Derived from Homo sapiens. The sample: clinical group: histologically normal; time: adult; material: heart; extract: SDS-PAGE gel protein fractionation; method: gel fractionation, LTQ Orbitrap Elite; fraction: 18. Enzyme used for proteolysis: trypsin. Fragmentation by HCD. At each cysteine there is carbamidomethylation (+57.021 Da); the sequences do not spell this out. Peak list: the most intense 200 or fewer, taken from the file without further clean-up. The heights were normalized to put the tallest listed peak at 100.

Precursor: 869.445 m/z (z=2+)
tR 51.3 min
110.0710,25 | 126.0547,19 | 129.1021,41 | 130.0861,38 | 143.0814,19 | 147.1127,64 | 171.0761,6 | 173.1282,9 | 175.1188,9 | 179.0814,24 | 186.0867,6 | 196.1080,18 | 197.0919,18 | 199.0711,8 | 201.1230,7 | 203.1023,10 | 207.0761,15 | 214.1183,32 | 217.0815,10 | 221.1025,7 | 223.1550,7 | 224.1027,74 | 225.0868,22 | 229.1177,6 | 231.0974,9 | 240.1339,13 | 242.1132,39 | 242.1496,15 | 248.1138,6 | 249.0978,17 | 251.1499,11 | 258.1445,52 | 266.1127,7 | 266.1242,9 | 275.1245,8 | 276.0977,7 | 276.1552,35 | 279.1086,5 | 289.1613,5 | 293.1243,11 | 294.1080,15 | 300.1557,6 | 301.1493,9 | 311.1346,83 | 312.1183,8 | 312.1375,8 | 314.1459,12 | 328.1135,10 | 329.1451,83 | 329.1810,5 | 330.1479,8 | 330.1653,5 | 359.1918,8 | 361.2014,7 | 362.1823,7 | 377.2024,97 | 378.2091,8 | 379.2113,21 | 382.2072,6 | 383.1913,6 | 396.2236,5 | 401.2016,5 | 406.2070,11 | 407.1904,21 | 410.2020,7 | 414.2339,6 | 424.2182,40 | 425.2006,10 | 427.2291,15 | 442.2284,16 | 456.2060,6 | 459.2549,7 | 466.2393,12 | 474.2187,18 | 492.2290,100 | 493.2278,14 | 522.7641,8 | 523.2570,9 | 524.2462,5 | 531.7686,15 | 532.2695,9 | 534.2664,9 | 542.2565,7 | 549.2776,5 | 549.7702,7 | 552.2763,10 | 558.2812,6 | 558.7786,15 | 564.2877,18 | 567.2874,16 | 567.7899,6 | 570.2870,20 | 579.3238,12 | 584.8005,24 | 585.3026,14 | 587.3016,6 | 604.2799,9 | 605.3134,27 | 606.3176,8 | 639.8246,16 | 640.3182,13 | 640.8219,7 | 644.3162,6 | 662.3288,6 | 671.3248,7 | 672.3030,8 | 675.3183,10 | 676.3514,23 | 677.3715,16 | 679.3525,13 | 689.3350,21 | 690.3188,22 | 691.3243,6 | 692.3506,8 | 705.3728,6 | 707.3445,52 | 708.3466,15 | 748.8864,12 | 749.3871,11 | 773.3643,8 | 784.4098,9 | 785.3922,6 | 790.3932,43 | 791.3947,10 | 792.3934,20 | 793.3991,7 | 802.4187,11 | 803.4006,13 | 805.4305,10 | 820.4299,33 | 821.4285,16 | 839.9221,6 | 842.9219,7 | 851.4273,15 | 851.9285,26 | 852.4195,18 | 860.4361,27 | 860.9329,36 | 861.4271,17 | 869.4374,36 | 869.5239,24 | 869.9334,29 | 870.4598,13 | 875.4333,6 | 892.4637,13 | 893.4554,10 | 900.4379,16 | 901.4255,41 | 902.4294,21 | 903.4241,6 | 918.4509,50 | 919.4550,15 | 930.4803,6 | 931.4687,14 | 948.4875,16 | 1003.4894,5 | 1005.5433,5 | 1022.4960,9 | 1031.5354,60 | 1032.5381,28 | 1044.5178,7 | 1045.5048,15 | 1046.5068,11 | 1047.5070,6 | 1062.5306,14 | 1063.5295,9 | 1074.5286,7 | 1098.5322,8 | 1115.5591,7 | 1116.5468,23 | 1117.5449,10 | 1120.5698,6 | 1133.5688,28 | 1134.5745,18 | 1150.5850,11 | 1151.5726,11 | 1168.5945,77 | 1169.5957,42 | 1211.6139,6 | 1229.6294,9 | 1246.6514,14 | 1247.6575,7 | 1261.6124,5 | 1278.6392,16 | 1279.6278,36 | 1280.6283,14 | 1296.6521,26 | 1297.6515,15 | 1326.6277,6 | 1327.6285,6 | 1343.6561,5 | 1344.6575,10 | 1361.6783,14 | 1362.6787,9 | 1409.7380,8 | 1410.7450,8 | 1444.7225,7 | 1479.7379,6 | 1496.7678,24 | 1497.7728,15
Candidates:
- [Acetyl]-QASIQHIQNAIDTEK, near certain, 99%
Elemental formula: C73H120N22O27 | Explained intensity: 80% | Protein match: ATP synthase peripheral stalk subunit b, mitochondrial (ATP5PB, P24539) | Location: 140-154 | Neutral mass: 1736.875 Da
Fragment ions: Imm-H 110.0710, y1-H2O 129.1021, y1-NH3 130.0861, a1 143.0814, y1 147.1127, b1 171.0761, int. SI-CO 173.1282, int. NA 186.0867, int. DT-H2O 199.0711, int. SI 201.1230, int. TE-CO 203.1023, a2 214.1183, int. DT 217.0815, int. HI-CO 223.1550, b2-H2O 224.1027, b2-NH3 225.0868, int. ID 229.1177, int. TE 231.0974, b2 242.1132, int. IQ 242.1496, int. HI 251.1499, y2-H2O 258.1445, int. QH 266.1242, y2 276.1552, int. AID 300.1557, a3 301.1493, b3-H2O 311.1346, b3-NH3 312.1183, b3-H2O iso1 312.1375, int. QNA 314.1459, b3 329.1451, int. SIQ 329.1810, b3 iso1 330.1479, int. IDT 330.1653, y3-H2O 359.1918, y3 377.2024, y3 iso1 378.2091, int. IQH 379.2113, int. AIDT 401.2016, a4 414.2339, b4-H2O 424.2182, b4-NH3 425.2006, int. IQNA 427.2291, b4 442.2284, b8-NH3++ 466.2393, y4-H2O 474.2187, y4 492.2290, y4 iso1 493.2278, b9-H2O++ 522.7641, b9-NH3++ 523.2570, b9++ 531.7686, b9++ iso1 532.2695, b5-H2O 552.2763, b10-H2O++ 558.2812, b10-NH3++ 558.7786, b10++ 567.2874, b10++ iso1 567.7899, b5 570.2870, y10++ 584.8005, y10++ iso1 585.3026, y5-H2O 587.3016, y5 605.3134, y5 iso1 606.3176, y11-H2O++ 639.8246, y11-NH3++ 640.3182, y11-NH3++ iso1 640.8219, y6 676.3514, a6 679.3525, b6-H2O 689.3350, b6-NH3 690.3188, b6-NH3 iso1 691.3243, y12++ 705.3728, b6 707.3445, b6 iso1 708.3466, y13++ 748.8864, y13++ iso1 749.3871, y7-NH3 773.3643, y14++ 784.4098, y7 790.3932, y7 iso1 791.3947, b7-H2O 802.4187, b7-NH3 803.4006, b7 820.4299, b7 iso1 821.4285, p-H2O++ 860.4361, p-NH3++ 860.9329, p-NH3++ iso1 861.4271, p++ 869.4374, p++ iso1 869.9334, y8-H2O 900.4379, y8-NH3 901.4255, y8-NH3 iso1 902.4294, y8 918.4509, y8 iso1 919.4550, b8-H2O 930.4803, b8-NH3 931.4687, b8 948.4875, y9 1031.5354, y9 iso1 1032.5381, b9-H2O 1044.5178, b9-NH3 1045.5048, b9-NH3 iso1 1046.5068, b9-NH3 iso2 1047.5070, b9 1062.5306, b9 iso1 1063.5295, b10-H2O 1115.5591, b10-NH3 1116.5468, b10-NH3 iso1 1117.5449, b10 1133.5688, b10 iso1 1134.5745, y10-H2O 1150.5850, y10-NH3 1151.5726, y10 1168.5945, y10 iso1 1169.5957, b11-NH3 1229.6294, b11 1246.6514, b11 iso1 1247.6575, y11-H2O 1278.6392, y11-NH3 1279.6278, y11-NH3 iso1 1280.6283, y11 1296.6521, y11 iso1 1297.6515, b12-H2O 1343.6561, b12-NH3 1344.6575, b12 1361.6783, b12 iso1 1362.6787, y12 1409.7380, y12 iso1 1410.7450, b13-H2O 1444.7225, y13-NH3 1479.7379, y13 1496.7678, y13 iso1 1497.7728